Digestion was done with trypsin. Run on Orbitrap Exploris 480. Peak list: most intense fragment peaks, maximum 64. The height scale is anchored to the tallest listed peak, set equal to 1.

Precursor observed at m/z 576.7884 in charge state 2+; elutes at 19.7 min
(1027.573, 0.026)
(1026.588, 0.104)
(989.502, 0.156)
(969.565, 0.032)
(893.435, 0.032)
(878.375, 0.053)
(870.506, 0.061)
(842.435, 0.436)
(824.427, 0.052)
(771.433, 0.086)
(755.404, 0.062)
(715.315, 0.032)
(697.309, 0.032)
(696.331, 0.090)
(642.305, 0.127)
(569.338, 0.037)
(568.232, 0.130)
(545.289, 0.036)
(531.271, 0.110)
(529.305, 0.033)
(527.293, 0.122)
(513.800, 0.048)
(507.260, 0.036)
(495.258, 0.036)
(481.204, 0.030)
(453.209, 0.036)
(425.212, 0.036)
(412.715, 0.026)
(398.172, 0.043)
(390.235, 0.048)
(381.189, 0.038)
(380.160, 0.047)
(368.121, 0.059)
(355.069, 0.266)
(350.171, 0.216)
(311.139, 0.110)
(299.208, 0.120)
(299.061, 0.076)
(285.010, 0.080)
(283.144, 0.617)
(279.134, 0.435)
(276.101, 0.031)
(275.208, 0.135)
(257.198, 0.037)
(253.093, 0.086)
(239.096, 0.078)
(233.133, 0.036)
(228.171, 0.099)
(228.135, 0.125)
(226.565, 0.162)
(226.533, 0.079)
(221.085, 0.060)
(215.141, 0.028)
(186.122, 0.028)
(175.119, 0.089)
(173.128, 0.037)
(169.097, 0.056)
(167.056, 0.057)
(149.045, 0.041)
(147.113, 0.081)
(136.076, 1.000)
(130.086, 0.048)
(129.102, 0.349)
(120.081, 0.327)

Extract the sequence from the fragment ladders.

The precursor ion (m/z 576.7884, charge 2+) has a neutral mass of 1151.562 Da.

y series from the C-terminal end, starting value H2O + H+ (19.018):
y1 147.113: +128.095 = K
y2 275.208: +128.095 = K
y3 390.235: +115.027 = D
y4 527.293: +137.058 = H
y6 755.404: +228.111 = possibly D + L/I, or E + V, or M + P
y7 842.435: +87.031 = S
y8 989.502: +147.067 = F
How far from the last y ion to MH+? 163.07 = Y

b ions: N-terminus first, starting mass one proton (1.007):
b2 311.139: +310.132 = possibly F + Y
b3 398.172: +87.033 = S
b? 878.375: +480.203 = a gap, not read here
Beyond the last b ion, up to the whole peptide (MH+, less water): 256.18 = tentatively K + K

What the steps support is YFS[228.111]HDKK; they leave the rest open.

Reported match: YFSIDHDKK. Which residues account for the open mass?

ID weighs 228.111, for the gap of 228.111.
Whole peptide: calculated 1151.561 Da, measured 1151.562.

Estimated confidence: very high
Fragment ions: 120.081 immonium F, 129.102 y_1-H2O, 130.086 y_1-NH3, 136.076 immonium Y, 147.113 y_1, 253.093 int(DH), 257.198 y_2-H2O, 275.208 y_2, 283.144 a_2, 311.139 b_2, 368.121 int(DHD), 380.160 b_3-H2O, 381.189 int(HDK), 390.235 y_3, 398.172 b_3, 412.715 y_7-H2O(2+), 453.209 int(SIDH), 481.204 int(IDHD), 495.258 y_8(2+), 527.293 y_4, 755.404 y_6, 824.427 y_7-H2O, 842.435 y_7, 878.375 b_7, 989.502 y_8